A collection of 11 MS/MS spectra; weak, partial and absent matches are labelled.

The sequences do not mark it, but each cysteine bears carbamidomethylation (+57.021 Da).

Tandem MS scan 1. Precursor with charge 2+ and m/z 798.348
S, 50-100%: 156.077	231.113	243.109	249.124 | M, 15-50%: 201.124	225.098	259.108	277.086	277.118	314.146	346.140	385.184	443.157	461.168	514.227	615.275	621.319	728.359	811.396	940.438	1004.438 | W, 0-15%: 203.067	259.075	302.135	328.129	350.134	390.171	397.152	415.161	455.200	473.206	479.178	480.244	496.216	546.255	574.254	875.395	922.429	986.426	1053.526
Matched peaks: 249.124: a(2), 243.109: y(2), 156.077: y(1), 385.184: y(4), 259.108: b(2)-H2O, 615.275: y(6), 461.168: b(4)-H2O, 314.146: y(3), 940.438: y(9)-CH4SO, 728.359: y(7), 1004.438: y(9), 346.140: b(3)-H2O, 514.227: y(5), 277.118: b(2), 811.396: y(8)-CH4SO, 277.086: internal EM[Oxidation], 225.098: y(2)-H2O, 875.395: y(8), 479.178: b(4), 203.067: internal SD, 986.426: y(9)-H2O, 390.171: internal IEM[Oxidation], 350.134: internal FSD, 1053.526: y(10)-CH4SO, 574.254: b(5)-H2O, 496.216: y(5)-H2O, 302.135: internal TEA, 259.075: internal EM[Oxidation]-H2O
Possible peptides:
* EFSDIEM[Oxidation]LTEAASH - high, 99%
Mods: oxidation on M7
Bond coverage: 11 of 13
Order not shown by the fragments: E1-F2, S3-D4

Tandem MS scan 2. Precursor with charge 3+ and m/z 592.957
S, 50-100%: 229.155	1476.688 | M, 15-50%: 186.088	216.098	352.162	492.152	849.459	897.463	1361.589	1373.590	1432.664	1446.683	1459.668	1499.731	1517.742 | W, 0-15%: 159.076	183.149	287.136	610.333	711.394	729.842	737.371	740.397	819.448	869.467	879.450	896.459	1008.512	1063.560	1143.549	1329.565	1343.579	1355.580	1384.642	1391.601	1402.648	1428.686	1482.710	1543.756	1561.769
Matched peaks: 229.155: y(2), 216.098: b(2), 1561.769: y(14), 287.136: b(3), 1543.756: y(14)-H2O
Possible peptides:
* TNANTPDRLQQASLPL + a calcium ion in place of two protons (+37.947 Da) (site open) - low, 40%
* anything else - low, 60%

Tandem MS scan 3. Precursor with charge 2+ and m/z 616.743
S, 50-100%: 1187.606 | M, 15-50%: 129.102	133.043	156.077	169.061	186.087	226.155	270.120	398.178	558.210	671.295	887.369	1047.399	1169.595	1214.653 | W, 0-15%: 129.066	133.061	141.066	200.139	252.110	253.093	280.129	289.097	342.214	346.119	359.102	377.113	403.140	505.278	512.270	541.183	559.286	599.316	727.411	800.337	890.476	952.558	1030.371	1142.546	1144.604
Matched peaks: 558.210: y(5), 186.087: b(2), 169.061: b(2)-NH3, 133.043: imm C(cam), 398.178: y(4), 156.077: y(1), 887.369: y(8), 270.120: y(2), 1047.399: y(9), 671.295: y(6), 377.113: internal CSE, 541.183: y(5)-NH3, 359.102: internal CSE-H2O, 346.119: b(3), 1030.371: y(9)-NH3, 403.140: internal CGAN, 800.337: y(7), 289.097: internal CGA, 253.093: y(2)-NH3, 252.110: y(2)-H2O
Possible peptides:
* GQCSEICGANH - high, 99%
Mods: only the fixed ones
Bond coverage: 8 of 10
Order not shown by the fragments: G1-Q2, G8-A9

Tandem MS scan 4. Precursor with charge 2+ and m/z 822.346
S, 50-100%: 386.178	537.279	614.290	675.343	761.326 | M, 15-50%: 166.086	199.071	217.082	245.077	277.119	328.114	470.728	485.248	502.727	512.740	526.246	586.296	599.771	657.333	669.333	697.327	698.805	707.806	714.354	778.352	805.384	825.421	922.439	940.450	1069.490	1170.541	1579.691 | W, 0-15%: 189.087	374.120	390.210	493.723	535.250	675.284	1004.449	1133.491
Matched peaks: 614.290: b(6), 386.178: b(4), 761.326: b(7), 940.450: b(9)-CH4SO, 697.327: b(7)-CH4SO, 485.248: b(5), 825.421: b(8)-CH4SO, 502.727: b(9)++, 277.119: y(2)-H2O, 166.086: y(1), 1069.490: b(10)-CH4SO, 586.296: a(6), 1133.491: b(10), 1004.449: b(9), 493.723: b(9)-H2O++, 374.120: internal DEE, 675.284: b(12)++
Possible peptides:
* GRGDVEM[Oxidation]KDEESEF - high, 99%
Mods: oxidation on M7
Bond coverage: 8 of 13
Order not shown by the fragments: G1-D4, K8-D9, E11-S12

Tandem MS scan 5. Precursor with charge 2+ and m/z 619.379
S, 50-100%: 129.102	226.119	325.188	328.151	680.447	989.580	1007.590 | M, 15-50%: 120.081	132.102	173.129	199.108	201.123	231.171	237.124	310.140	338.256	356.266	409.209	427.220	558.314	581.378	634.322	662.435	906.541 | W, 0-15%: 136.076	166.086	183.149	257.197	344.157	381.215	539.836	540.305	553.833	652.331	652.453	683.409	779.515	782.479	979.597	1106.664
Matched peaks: 1007.590: b(9), 680.447: b(6), 989.580: b(9)-H2O, 325.188: internal VPQ, 328.151: internal PET, 226.119: internal PQ, 356.266: b(3), 558.314: y(5), 310.140: internal PET-H2O, 427.220: internal VPET, 201.123: internal TV, 662.435: b(6)-H2O, 173.129: internal TV-CO, 581.378: b(5), 231.171: y(2), 338.256: b(3)-H2O, 906.541: b(8), 132.102: y(1), 257.197: b(2), 652.453: a(6), 1106.664: b(10), 979.597: a(9), 652.331: internal PQVPET, 553.833: b(10)++, 540.305: y(5)-H2O
Possible peptides:
* KKVPQVPETVL - high, 99%
Mods: none
Bond coverage: 7 of 10
Order not shown by the fragments: P4-Q5, P7-E8

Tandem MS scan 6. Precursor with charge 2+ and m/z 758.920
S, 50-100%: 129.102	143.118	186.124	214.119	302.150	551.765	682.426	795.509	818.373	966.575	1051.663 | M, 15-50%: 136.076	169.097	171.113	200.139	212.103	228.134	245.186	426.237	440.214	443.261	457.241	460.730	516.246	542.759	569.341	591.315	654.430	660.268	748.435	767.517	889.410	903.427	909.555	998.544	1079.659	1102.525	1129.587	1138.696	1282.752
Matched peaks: 966.575: b(10), 682.426: b(6), 795.509: b(7), 1051.663: a(11), 569.341: b(5), 767.517: a(7), 1079.659: b(11), 654.430: a(6), 909.555: b(9), 228.134: internal IGG
Possible peptides:
* RAEIVIIGGGLSGSST - fairly high, 90%
Mods: none
Bond coverage: 6 of 15
Order not shown by the fragments: R1-V5, S12-T16

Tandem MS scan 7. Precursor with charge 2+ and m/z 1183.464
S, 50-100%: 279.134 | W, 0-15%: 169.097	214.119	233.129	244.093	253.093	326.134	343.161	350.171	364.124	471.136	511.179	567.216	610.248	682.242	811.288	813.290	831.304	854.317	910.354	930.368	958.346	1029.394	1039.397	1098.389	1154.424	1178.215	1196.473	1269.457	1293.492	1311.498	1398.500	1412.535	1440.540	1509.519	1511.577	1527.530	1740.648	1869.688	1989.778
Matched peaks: 279.134: y(2), 1311.498: b(11), 169.097: internal AP, 350.171: y(3), 1740.648: b(15), 1440.540: b(12), 1511.577: b(13), 214.119: b(2), 1869.688: b(16), 343.161: b(3), 1196.473: b(10), 244.093: internal NE, 1293.492: b(11)-H2O, 511.179: internal EHDE, 326.134: b(3)-NH3, 831.304: b(7), 813.290: b(7)-H2O, 930.368: b(8), 253.093: internal HD
Possible peptides:
* VNEEDDEVEHDEANDEFAPY - high, 99%
Mods: none
Bond coverage: 12 of 19
Order not shown by the fragments: V1-N2, E4-E7, E9-H10, N14-D15, P19-Y20

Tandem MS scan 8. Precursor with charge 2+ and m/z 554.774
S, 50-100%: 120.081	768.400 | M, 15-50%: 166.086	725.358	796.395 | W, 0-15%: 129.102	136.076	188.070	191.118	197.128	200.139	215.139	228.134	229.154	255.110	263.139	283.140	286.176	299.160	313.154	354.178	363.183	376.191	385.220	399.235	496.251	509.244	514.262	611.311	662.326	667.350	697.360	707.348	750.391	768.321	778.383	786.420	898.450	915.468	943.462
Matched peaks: 120.081: imm F, 768.400: a(7), 796.395: b(7), 166.086: y(1), 725.358: b(6), 514.262: b(4), 313.154: y(2), 915.468: a(8), 496.251: b(4)-H2O, 707.348: b(6)-H2O, 943.462: b(8), 778.383: b(7)-H2O, 215.139: a(2), 363.183: b(6)++, 399.235: b(3), 385.220: internal IRD, 354.178: b(6)-H2O++, 697.360: a(6), 611.311: b(5), 283.140: internal PNA
Possible peptides:
* EIRDPNAFF - high, 99%
Mods: none
Bond coverage: 6 of 8
Order not shown by the fragments: E1-R3

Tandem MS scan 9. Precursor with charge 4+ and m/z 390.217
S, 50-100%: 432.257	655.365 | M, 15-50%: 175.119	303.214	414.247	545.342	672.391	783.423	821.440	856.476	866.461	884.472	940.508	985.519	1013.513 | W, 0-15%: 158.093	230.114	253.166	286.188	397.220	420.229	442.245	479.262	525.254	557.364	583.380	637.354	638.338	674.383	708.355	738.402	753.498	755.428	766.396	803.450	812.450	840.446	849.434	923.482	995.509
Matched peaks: 655.365: b(6), 432.257: y(3), 303.214: y(2), 985.519: a(9), 783.423: b(7), 175.119: y(1), 856.476: a(8), 1013.513: b(9), 545.342: y(4), 866.461: b(8)-H2O, 414.247: y(3)-H2O, 884.472: b(8), 766.396: b(7)-NH3, 638.338: b(6)-NH3, 286.188: y(2)-NH3, 253.166: b(2)-NH3, 674.383: y(5), 755.428: a(7), 158.093: y(1)-NH3, 230.114: internal QT, 637.354: b(6)-H2O, 995.509: b(9)-H2O
Possible peptides:
* LRGRGDQTEIEKR - high, 99%
Mods: none
Bond coverage: 7 of 12
Order not shown by the fragments: L1-D6

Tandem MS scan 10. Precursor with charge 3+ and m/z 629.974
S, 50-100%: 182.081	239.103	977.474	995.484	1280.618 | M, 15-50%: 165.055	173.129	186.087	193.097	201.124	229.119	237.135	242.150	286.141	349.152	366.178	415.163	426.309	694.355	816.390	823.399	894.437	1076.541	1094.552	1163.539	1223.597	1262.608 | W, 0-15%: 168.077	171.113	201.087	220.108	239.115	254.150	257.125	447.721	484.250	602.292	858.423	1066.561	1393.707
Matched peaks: 182.081: y(1), 1280.618: b(12), 977.474: b(9)-H2O, 995.484: b(9), 239.103: y(2), 1076.541: b(10)-H2O, 237.135: b(2), 349.152: y(3)-H2O, 1094.552: b(10), 1262.608: b(12)-H2O, 1223.597: b(11), 894.437: b(8), 286.141: internal VEG, 694.355: b(6), 201.124: internal TV, 173.129: internal TV-CO, 366.178: b(3), 186.087: internal QG, 823.399: b(7), 229.119: internal VE, 242.150: internal LQ, 201.087: internal AE, 257.125: internal QQ, 1393.707: b(13), 1066.561: a(10), 447.721: b(8)++, 171.113: internal GL
Possible peptides:
* VHEKAEEATVEGLQQGY - high, 99%
Mods: none
Bond coverage: 12 of 16
Order not shown by the fragments: V1-H2, K4-E6

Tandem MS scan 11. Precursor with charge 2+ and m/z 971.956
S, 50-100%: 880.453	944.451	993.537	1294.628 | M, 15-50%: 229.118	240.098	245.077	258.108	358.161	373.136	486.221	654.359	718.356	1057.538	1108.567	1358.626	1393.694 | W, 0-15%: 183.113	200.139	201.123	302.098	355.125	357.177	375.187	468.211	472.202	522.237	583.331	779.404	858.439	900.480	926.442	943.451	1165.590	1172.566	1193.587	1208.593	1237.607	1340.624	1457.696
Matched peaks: 1294.628: y(12)-CH4SO, 880.453: y(8)-CH4SO, 944.451: y(8), 993.537: y(9)-CH4SO, 1358.626: y(12), 1393.694: y(13)-CH4SO, 229.118: b(2), 1057.538: y(9), 718.356: y(6), 1108.567: y(10)-CH4SO, 654.359: y(6)-CH4SO, 373.136: internal DEQ, 486.221: b(4), 358.161: b(3), 201.123: a(2), 1237.607: y(11)-CH4SO, 1172.566: y(10), 1457.696: y(13), 357.177: internal EQV, 926.442: y(8)-H2O, 302.098: internal GED, 472.202: internal DEQV, 468.211: b(4)-H2O, 1340.624: y(12)-H2O, 522.237: y(4), 355.125: internal DEQ-H2O
Possible peptides:
* LDEQVGEDLPEPVRAEM[Oxidation] - high, 99%
Mods: oxidation on M17
Bond coverage: 9 of 16
Order not shown by the fragments: L1-D2, G6-E7, P10-E11, P12-V13, R14-M17

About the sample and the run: The biological source of the sample is Caenorhabditis elegans. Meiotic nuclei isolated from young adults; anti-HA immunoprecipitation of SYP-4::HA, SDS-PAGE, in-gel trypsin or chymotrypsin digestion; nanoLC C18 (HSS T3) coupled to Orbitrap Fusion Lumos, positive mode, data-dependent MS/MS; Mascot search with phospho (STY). Digestion: chymotrypsin.